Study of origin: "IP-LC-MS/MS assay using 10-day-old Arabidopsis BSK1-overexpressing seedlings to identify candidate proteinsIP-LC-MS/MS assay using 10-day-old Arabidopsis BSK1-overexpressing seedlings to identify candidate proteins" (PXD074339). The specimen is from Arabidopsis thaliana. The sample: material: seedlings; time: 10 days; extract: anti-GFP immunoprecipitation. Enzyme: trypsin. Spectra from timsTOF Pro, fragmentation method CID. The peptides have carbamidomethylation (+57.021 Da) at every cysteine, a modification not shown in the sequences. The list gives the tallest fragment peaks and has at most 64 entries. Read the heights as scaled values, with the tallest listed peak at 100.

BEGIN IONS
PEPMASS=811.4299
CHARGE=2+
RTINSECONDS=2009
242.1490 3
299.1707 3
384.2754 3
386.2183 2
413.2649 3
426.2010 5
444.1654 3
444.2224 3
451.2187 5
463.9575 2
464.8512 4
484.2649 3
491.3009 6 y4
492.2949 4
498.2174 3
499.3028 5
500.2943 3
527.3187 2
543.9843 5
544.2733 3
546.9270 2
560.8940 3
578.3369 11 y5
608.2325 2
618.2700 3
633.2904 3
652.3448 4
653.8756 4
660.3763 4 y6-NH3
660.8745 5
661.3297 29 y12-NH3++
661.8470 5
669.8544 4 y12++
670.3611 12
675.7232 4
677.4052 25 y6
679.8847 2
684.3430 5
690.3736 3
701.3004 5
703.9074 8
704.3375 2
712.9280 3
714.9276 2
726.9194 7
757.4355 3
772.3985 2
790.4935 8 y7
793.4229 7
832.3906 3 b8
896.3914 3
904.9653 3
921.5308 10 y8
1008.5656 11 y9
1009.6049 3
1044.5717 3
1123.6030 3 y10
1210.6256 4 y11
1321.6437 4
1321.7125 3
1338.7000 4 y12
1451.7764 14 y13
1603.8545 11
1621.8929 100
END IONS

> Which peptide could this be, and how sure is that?
* GLIQSDSMIVSSTKR | 99%

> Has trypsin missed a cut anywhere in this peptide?
Yes, 1; the enzyme did not cut after K14.

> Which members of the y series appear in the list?
y4, y5, y6, y7, y8, y9, y10, y11, y12 and y13.